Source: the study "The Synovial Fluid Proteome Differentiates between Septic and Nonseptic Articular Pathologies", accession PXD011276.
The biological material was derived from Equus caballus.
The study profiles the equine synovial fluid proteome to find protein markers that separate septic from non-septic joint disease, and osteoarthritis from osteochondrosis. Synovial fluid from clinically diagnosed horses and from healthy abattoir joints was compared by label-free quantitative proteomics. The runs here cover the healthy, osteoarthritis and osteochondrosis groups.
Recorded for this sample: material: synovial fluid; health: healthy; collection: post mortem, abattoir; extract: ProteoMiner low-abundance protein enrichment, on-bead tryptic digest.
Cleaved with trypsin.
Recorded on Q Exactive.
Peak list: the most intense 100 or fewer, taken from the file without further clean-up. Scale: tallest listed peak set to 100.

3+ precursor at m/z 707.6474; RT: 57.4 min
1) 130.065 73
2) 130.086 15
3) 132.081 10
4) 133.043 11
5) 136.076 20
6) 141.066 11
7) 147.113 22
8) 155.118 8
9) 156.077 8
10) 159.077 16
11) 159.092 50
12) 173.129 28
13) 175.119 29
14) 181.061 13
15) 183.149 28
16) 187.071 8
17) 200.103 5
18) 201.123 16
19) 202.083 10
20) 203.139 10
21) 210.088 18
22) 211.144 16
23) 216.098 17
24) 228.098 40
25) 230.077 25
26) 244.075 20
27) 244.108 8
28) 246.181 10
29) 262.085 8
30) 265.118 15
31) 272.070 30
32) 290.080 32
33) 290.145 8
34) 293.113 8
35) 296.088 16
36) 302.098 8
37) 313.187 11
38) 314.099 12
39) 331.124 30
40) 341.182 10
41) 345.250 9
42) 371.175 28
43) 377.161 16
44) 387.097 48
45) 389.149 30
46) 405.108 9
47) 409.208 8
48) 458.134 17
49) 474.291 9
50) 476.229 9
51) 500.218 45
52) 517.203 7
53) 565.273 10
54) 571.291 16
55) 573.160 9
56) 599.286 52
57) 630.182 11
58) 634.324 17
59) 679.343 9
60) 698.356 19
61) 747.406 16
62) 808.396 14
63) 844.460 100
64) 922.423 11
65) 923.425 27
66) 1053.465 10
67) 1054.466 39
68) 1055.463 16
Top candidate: EC[+57.0215]DADGWTNDIPLC[+57.0215]EVVK, 99%
Modified residues: carbamidomethylation on C2 and carbamidomethylation on C14
Calculated mass: 2119.9191 Da
Precursor error: +0.6 ppm
Intensity explained: 50%
Cleavages seen: 9 of 17
Precursor neutral mass: 2119.920 Da
Fragment assignments:
130.086 → y1-17
133.043 → immonium C(cam)
147.113 → y1
159.092 → immonium W
173.129 → y3^2
246.181 → y2
262.085 → a2
272.070 → b2-18
290.080 → b2
302.098 → int(DAD)
331.124 → int(TND)
345.250 → y3
371.175 → int(PLC[+57.0215])
387.097 → b3-18
389.149 → int(C[+57.0215]EV)
405.108 → b3
458.134 → b4-18
474.291 → y4
500.218 → int(PLC[+57.0215]E)
517.203 → int(WTND)
573.160 → b5-18
599.286 → int(PLC[+57.0215]EV)
630.182 → b6-18
634.324 → y5
698.356 → int(PLC[+57.0215]EVV)
747.406 → y6
844.460 → y7